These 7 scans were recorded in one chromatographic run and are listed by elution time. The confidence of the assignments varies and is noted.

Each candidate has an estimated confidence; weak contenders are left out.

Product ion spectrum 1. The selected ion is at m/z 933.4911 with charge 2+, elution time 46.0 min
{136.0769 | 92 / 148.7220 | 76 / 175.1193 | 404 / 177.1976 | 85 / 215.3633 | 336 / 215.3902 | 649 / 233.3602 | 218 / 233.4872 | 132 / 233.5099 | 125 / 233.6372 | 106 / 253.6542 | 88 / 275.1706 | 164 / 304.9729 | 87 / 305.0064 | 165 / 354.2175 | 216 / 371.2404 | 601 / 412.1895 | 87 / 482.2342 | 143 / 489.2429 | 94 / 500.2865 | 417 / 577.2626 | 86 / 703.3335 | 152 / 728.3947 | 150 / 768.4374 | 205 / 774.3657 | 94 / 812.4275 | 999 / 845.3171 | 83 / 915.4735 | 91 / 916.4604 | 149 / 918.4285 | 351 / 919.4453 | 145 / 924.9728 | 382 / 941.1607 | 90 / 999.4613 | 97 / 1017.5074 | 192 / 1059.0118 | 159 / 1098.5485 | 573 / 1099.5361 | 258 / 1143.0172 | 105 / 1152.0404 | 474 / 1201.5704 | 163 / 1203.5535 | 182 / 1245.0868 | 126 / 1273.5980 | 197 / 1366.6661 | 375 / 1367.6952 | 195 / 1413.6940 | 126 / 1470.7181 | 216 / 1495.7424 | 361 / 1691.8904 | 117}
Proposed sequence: LEAGIQRPGSEVEEPVR, 0.90
Calculated mass: 1864.9643 Da
Annotation:
812.4275  y15 2+
371.2404  y3
1098.5485  y10
500.2865  y4
175.1193  y1
924.9728  precursor-NH3 2+
1495.7424  b14
354.2175  y3-NH3
768.4374  b7
728.3947  y6

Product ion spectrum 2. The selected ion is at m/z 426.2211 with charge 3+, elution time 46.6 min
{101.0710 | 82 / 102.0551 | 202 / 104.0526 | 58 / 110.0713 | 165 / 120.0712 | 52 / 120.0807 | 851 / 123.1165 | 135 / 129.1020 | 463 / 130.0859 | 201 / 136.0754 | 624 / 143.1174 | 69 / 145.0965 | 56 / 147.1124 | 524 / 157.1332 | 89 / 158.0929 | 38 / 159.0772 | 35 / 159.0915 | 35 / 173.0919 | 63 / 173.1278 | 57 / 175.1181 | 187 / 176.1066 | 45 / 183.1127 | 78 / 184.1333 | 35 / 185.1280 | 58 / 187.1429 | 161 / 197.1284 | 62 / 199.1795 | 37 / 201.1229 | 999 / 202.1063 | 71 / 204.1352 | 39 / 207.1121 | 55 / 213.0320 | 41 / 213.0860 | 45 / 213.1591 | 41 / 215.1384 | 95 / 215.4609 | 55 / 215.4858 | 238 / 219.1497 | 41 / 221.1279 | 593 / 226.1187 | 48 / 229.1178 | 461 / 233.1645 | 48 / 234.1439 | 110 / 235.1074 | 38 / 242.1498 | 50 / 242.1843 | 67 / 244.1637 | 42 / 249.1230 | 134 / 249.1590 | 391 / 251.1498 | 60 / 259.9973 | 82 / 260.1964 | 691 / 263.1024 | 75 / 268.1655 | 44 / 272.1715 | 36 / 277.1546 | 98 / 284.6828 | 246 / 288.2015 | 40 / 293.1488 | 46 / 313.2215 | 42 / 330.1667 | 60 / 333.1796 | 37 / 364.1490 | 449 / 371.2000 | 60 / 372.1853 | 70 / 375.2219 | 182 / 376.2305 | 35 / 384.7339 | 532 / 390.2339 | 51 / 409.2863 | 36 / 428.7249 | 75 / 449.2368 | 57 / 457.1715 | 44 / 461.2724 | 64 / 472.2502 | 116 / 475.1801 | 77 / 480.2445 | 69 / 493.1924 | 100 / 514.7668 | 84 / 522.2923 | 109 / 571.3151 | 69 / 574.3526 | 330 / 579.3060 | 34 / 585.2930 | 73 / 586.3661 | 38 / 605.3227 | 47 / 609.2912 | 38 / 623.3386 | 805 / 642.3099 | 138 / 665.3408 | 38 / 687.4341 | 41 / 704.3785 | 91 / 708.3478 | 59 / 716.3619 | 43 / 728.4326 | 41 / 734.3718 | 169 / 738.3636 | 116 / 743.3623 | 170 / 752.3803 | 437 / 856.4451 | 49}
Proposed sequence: TFATLTGHC(cam)IR, 0.90
Calculated mass: 1275.6394 Da
Annotation:
120.0807  imm. F
221.1279  a2
175.1181  y1
743.3623  y6
110.0713  imm. H
642.3099  y5
249.1230  b2
514.7668  y9 2+
428.7249  y7 2+
585.2930  y4
372.1853  y6 2+
856.4451  y7
293.1488  y4 2+
288.2015  y2
158.0929  y1-NH3

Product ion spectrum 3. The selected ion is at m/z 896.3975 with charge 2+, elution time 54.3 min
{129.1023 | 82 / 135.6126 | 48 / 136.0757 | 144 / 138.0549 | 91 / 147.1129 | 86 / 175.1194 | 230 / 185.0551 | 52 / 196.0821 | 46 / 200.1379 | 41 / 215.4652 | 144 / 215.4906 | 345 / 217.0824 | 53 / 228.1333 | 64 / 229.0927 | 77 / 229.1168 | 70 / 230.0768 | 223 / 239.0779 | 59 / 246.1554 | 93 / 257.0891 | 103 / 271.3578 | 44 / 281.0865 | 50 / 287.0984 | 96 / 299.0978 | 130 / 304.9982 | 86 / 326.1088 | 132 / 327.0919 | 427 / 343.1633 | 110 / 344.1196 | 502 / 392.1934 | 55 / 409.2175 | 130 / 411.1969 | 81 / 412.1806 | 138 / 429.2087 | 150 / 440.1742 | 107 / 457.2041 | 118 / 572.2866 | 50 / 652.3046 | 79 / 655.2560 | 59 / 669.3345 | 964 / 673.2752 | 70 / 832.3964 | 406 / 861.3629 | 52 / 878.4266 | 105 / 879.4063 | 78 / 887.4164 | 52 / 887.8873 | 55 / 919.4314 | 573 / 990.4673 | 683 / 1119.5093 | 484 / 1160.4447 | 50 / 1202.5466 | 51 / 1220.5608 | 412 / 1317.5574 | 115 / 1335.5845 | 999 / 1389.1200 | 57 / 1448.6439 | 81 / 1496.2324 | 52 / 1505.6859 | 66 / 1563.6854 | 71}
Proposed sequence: DNGGIDTEASYPYYGR(me), 0.50
Annotation:
1335.5845  y11
669.3345  y5
990.4673  y8
919.4314  y7
344.1196  b4
1119.5093  y9
327.0919  b4-NH3
1220.5608  y10
832.3964  y6
230.0768  b2
429.2087  a5
136.0757  imm. Y
326.1088  b4-H2O
409.2175  y3
457.2041  b5
343.1633  internal GGID
440.1742  b5-NH3
287.0984  b3
246.1554  y2
652.3046  y5-NH3
229.0927  internal NGG
673.2752  b7
229.1168  internal ID
1505.6859  y13
228.1333  internal GGI
887.8873  precursor-NH3 2+
392.1934  y3-NH3
217.0824  internal DT
1202.5466  y10-H2O
572.2866  y4

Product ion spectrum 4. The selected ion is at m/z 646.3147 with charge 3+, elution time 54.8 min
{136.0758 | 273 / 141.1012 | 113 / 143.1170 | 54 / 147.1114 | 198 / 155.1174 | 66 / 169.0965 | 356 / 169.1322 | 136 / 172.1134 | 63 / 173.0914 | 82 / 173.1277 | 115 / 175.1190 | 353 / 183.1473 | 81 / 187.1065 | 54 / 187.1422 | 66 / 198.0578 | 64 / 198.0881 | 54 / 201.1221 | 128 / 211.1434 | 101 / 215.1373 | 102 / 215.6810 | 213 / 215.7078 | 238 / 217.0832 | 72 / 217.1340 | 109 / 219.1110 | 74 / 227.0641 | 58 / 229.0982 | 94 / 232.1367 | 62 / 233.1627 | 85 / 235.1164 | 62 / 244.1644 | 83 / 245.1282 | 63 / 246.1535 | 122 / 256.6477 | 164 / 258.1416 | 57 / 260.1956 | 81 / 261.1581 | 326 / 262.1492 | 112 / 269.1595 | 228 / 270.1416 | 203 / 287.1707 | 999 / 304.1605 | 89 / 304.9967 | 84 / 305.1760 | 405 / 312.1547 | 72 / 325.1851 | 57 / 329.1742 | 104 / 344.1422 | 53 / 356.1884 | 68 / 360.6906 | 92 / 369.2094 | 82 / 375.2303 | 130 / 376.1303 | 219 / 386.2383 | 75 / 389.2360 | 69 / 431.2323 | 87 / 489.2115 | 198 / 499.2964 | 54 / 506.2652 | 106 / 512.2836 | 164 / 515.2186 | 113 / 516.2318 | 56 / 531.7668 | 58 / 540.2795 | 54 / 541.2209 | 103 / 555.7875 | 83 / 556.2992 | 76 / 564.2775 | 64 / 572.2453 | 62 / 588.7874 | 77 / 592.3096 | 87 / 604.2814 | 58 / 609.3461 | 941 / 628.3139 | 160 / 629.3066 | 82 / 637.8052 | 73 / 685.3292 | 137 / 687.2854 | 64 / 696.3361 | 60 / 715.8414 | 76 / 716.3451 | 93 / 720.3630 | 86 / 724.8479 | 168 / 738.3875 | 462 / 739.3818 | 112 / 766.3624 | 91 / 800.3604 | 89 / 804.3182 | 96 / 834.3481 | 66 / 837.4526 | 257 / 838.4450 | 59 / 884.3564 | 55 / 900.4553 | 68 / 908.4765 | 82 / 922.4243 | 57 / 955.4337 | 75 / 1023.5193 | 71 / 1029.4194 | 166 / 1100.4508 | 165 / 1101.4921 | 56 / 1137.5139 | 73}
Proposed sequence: IPMM(ox)PVDNDAVEPHISR, 0.55; alternatively IPM(ox)MPVDNDAVEPHISR, 0.45
Annotation for the first candidate:
609.3461  y5
738.3875  y6
305.1760  y5 2+
175.1190  y1
837.4526  y7
376.1303  internal PMM(ox)
489.2115  b4
724.8479  y13 2+
1029.4194  b9
1100.4508  b10
256.6477  y4 2+
512.2836  y4
685.3292  b6
375.2303  y3
262.1492  y2
541.2209  internal PVDND
211.1434  b2
716.3451  y13-NH3 2+
360.6906  y6-H2O 2+
800.3604  b7
592.3096  y5-NH3
720.3630  y6-H2O
908.4765  y8
183.1473  a2
715.8414  y13-H2O 2+
312.1547  internal PVD
1023.5193  y9
245.1282  y2-NH3

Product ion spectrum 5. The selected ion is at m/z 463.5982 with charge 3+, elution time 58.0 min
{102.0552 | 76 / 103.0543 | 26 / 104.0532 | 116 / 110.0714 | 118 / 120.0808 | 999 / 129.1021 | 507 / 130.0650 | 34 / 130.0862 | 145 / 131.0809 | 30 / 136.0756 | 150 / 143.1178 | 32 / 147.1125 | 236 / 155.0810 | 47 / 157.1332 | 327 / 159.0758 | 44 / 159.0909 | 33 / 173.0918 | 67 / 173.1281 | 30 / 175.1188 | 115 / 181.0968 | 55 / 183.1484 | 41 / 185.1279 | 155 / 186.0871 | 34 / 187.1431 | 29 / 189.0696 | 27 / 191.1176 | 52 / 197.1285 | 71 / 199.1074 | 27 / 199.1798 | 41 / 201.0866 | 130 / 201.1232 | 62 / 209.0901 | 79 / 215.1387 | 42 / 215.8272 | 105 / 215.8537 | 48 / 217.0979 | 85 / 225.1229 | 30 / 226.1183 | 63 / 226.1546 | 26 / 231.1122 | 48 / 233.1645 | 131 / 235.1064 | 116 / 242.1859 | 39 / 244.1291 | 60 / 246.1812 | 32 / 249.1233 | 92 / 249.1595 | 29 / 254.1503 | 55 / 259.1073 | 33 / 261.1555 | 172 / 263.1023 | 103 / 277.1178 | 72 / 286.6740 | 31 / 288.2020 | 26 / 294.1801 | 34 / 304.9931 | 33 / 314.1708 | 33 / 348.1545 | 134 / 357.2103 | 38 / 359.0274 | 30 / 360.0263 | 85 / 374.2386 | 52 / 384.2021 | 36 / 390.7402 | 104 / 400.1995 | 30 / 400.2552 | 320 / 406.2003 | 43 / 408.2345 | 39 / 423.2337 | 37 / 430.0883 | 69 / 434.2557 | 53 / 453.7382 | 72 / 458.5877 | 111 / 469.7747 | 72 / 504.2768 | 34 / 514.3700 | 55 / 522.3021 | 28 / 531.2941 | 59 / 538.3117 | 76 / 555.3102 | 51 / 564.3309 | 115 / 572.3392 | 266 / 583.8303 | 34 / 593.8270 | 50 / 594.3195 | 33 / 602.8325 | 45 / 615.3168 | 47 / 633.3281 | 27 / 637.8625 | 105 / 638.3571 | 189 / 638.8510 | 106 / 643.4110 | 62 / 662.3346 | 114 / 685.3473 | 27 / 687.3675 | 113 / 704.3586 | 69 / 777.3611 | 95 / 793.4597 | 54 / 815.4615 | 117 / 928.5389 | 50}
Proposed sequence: unknown

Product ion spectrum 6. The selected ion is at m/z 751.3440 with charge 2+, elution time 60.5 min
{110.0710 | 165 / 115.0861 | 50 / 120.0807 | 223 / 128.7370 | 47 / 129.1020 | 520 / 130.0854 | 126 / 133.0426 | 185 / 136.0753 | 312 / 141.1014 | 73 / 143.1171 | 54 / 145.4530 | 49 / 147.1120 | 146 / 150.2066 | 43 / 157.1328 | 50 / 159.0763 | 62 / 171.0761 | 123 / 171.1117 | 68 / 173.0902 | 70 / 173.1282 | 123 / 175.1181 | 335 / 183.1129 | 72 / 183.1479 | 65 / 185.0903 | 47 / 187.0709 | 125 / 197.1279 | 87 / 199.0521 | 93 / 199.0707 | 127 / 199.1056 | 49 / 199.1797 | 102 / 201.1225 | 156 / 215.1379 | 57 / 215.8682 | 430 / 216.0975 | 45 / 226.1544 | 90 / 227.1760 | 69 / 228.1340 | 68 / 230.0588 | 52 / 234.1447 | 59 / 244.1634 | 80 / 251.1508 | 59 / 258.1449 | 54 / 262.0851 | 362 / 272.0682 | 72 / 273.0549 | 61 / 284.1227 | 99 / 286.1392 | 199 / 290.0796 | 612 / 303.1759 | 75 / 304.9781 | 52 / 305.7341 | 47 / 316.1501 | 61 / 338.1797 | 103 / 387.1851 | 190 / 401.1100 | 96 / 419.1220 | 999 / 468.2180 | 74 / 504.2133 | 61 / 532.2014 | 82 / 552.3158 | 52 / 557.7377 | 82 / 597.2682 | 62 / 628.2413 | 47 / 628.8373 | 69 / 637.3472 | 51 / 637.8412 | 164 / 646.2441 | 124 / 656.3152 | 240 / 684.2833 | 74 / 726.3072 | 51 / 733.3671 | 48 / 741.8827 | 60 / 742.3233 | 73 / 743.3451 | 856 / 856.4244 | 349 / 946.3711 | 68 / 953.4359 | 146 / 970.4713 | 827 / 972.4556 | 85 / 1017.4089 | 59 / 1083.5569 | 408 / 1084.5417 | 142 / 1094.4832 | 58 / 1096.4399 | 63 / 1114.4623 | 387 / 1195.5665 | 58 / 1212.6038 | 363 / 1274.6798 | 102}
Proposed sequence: C(cam)EQ(deam)INISGNFYR, 0.99
Calculated mass: 1500.6667 Da
Annotation:
419.1220  b3
743.3451  y6
970.4713  y8
290.0796  b2
1083.5569  y9
1212.6038  y10
262.0851  a2
856.4244  y7
175.1181  y1
136.0753  imm. Y
656.3152  y5
120.0807  imm. F
133.0426  a1
201.1225  internal IS
953.4359  y8-NH3
646.2441  b5
173.1282  internal IS-CO
338.1797  y2
401.1100  b3-H2O
532.2014  b4
468.2180  y3-NH3
742.3233  precursor-H2O 2+
183.1129  internal IS-H2O
272.0682  b2-H2O
228.1340  internal IN
504.2133  a4
1195.5665  y10-NH3
258.1449  internal ISG
726.3072  y6-NH3
628.2413  b5-H2O

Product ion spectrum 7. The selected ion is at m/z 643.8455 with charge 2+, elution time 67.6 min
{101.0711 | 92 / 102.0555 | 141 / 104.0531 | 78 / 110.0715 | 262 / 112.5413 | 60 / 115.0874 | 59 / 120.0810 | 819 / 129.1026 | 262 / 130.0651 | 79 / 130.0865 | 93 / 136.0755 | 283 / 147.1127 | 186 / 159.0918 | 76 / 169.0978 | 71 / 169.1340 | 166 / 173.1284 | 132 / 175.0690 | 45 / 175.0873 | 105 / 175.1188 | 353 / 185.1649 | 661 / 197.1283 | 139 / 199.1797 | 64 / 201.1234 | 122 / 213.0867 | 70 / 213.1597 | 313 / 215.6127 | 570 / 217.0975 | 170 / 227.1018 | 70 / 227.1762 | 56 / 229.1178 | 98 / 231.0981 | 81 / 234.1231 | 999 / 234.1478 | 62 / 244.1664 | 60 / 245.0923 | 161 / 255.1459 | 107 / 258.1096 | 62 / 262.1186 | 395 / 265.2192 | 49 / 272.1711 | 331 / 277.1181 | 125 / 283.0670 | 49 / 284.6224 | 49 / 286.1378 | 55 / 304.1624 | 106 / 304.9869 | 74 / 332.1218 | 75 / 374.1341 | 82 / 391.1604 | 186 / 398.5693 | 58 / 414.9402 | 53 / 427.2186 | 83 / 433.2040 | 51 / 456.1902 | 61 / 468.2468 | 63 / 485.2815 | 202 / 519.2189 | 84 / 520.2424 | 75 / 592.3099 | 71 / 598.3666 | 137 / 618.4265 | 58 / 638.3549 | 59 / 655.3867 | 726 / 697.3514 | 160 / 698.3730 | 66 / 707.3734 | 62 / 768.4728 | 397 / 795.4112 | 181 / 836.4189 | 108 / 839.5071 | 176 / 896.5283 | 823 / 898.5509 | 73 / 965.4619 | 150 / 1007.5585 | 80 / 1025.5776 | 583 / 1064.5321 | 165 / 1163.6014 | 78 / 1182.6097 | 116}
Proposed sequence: no peptide assigned

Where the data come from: Peptides were generated by digestion with trypsin. Recorded with HCD fragmentation (instrument: Q Exactive HF-X).